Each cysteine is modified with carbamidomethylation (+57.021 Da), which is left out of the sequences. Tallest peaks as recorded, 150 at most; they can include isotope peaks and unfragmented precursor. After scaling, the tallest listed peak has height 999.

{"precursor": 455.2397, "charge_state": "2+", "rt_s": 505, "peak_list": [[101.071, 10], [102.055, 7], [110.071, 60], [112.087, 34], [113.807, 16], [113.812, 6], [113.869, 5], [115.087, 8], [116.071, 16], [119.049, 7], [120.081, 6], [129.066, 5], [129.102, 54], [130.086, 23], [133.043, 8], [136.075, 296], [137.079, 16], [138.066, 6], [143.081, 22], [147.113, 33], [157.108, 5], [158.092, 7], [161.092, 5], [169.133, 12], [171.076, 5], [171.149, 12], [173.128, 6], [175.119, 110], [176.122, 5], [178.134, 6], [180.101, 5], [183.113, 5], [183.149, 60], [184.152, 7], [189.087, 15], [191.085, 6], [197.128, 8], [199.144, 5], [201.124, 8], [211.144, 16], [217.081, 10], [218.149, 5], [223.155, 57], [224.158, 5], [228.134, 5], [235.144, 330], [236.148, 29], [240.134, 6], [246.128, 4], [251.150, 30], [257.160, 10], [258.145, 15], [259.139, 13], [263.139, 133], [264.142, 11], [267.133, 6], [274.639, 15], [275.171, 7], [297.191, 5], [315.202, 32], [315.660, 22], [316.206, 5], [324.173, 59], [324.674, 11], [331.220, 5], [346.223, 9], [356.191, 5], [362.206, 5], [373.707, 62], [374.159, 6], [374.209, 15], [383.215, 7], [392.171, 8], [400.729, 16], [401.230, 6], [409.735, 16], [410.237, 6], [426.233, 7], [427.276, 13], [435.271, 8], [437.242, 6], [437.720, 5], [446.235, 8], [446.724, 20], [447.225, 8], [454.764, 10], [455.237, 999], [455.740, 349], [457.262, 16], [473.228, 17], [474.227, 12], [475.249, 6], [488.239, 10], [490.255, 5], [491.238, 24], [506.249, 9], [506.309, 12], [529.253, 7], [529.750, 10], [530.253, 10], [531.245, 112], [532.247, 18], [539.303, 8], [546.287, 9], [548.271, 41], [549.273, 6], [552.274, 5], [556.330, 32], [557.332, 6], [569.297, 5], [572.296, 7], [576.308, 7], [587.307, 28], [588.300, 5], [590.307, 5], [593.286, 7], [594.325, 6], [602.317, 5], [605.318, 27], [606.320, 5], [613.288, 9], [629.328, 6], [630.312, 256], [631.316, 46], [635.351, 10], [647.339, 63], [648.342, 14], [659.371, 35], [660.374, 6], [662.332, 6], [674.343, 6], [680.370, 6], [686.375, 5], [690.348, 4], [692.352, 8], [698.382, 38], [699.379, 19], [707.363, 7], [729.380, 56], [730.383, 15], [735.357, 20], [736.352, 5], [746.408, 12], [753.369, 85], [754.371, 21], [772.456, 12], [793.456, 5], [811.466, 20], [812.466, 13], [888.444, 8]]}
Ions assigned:
175.12,y1 +R
331.22,y2 +R
548.27,y4 +GC
274.64,y4++
647.34,y5 +V
324.17,y5++
746.41,y6 +V
373.71,y6++
263.14,b2 +YV
362.21,b3 +V
735.36,b6 +GCR
157.11,y1-H2O
158.09,y1-NH3
531.25,y4-NH3
630.31,y5-NH3
315.66,y5-NH3++
729.38,y6-NH3
235.14,a2
707.36,a6
446.24,precursor-H2O++
446.72,precursor-NH3++
455.24,precursor++
171.15,int VV-CO
199.14,int VV
374.16,int GCR
473.23,int VGCR
112.09,imm R-NH3
133.04,imm C(cam)
136.08,imm Y
137.08,imm Y isotope
176.12,y1 isotope
236.15,a2 isotope
264.14,b2 isotope
324.67,y5++ isotope
374.21,y6++ isotope
447.23,precursor-NH3++ isotope
455.74,precursor++ isotope
532.25,y4-NH3 isotope
549.27,y4 isotope
631.32,y5-NH3 isotope
648.34,y5 isotope
730.38,y6-NH3 isotope
Proposed peptides:
1. YVVGCRR: 65%
Neutral mass: 908.465 Da
Likely also present: HILAAEQK/2 at m/z 455.26, with y1 147.11, b2 251.15, y2 275.17, b4 435.27, y4 475.25, b5 506.31, y5 546.29, b6 635.35, y6 659.37, y7 772.46

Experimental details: The sample was sourced from Homo sapiens. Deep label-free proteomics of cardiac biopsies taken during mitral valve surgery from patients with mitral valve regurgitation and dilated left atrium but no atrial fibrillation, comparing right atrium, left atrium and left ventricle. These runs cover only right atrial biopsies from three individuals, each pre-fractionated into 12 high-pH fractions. Protease: trypsin. The peptide ions were fragmented by HCD; the mass spectrometer was Q Exactive.